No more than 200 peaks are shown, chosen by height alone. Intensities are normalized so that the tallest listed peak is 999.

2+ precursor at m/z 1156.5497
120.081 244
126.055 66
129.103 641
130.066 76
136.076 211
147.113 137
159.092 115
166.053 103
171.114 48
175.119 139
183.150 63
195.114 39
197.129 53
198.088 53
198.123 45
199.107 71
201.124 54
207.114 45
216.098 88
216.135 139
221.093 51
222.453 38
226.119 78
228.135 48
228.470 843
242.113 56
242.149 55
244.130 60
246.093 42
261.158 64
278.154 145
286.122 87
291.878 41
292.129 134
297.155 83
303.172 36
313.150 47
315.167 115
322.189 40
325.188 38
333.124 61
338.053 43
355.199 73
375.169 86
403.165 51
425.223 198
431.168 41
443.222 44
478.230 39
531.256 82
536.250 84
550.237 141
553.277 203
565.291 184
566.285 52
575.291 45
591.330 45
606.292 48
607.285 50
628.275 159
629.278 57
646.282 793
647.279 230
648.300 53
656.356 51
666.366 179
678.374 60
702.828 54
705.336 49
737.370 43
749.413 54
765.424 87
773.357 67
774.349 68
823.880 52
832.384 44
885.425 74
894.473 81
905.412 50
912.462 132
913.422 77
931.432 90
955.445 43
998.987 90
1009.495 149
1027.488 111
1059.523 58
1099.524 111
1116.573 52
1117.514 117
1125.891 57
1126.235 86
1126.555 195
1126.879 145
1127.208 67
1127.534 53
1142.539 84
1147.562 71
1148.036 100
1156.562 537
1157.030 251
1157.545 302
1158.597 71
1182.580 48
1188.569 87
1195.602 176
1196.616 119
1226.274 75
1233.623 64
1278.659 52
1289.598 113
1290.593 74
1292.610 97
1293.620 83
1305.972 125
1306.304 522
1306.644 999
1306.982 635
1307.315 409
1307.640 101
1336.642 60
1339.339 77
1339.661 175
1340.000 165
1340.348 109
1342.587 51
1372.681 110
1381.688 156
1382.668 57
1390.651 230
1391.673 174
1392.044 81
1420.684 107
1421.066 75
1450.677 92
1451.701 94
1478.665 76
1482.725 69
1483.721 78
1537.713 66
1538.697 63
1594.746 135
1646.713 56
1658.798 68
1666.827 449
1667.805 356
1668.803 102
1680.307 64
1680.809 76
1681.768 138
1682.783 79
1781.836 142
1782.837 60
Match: (-17.03)-QGFSKDPSTWSVDEVIQFMK - 99%
Theoretical neutral mass: 2311.0831 Da | Explained intensity: 30% | Cleavages seen: 15 of 19 | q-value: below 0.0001 | From protein: Sex comb on midleg-like protein 2 (SCML2, Q9UQR0) | Residues: 622-641 | Taxon: Homo sapiens
Peak identities: 147.113 y_1+, 278.154 y_2+, 425.223 y_3+, 553.277 y_4+, 666.366 y_5+, 765.424 y_6+, 894.473 y_7+, 1009.495 y_8+, 1195.602 y_10+, 1381.688 y_11+, 1482.725 y_12+, 1666.827 y_14+, 1781.836 y_15+, 998.987 y_17++, 403.165 b_4+, 531.256 b_5+, 646.282 b_6+, 931.432 b_9+, 1117.514 b_10+, 774.349 b_14++, 1646.713 b_15+, 823.880 b_15++, 129.103 y_1-H2O+, 536.250 y_4-NH3+, 628.275 b_6-H2O+, 913.422 b_9-H2O+, 550.237 b_10-H2O++, 375.169 a_4+, 1147.562 parent-H2O++, 1148.036 parent-NH3++, 292.129 int(GFS), 478.230 int(FSKD), 120.081 immonium F, 159.092 immonium W, 629.278 b_6-H2O+ 13C, 1196.616 y_10+ 13C, 1483.721 y_12+ 13C, 1782.837 y_15+ 13C

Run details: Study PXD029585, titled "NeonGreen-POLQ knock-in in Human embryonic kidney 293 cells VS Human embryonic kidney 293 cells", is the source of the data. The biological material was derived from Homo sapiens. Sample details: strain: HEK-293T; material: nuclear extract; extract: mNeonGreen-Trap immunoprecipitation. Protease used: trypsin. Fragmentation by HCD; spectra measured on Orbitrap Exploris 480.